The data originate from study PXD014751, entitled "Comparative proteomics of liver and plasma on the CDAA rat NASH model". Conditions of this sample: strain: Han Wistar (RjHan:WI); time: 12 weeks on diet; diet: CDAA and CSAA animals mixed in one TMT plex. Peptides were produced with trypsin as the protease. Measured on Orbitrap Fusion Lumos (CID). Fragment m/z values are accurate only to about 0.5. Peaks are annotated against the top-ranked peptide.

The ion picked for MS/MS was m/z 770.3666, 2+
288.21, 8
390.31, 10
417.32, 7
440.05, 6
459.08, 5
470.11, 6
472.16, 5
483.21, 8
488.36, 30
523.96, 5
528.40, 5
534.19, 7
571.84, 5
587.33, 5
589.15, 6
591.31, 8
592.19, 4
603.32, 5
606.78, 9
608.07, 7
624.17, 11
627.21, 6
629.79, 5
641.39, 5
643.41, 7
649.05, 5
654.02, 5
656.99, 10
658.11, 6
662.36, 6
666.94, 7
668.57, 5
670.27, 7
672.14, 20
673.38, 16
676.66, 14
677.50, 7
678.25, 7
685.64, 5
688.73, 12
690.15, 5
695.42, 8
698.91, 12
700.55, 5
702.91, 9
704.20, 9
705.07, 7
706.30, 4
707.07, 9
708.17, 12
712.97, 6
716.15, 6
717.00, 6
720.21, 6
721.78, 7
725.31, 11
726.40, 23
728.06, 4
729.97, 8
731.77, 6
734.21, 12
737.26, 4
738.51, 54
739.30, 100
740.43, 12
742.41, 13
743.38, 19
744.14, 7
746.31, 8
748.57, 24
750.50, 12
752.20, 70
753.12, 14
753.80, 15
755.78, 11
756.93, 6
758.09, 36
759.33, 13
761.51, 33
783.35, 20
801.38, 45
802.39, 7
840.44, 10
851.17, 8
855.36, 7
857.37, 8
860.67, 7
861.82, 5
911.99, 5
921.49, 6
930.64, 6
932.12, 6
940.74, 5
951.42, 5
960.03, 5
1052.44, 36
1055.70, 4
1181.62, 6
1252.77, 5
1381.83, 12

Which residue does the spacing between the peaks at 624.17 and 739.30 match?
The difference is 115.13, which corresponds to aspartate (D), residue mass 115.03.

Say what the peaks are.
y2 (288.21), b1 (390.31), y4 (488.36), y5 (603.32), b3 (624.17), b4 (739.30), b4 iso1 (740.43), parent-H2O++ (761.51), y7-H2O (783.35), y7 (801.38), y7 iso1 (802.39), b5 (840.44), b7 (1052.44), b8 (1181.62)

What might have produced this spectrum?
[TMT6plex]-C[Carbamidomethyl]SFDTPDEAIR 0.99

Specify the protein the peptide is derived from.
4-aminobutyrate aminotransferase, mitochondrial (Abat, P50554), residues 440 to 450.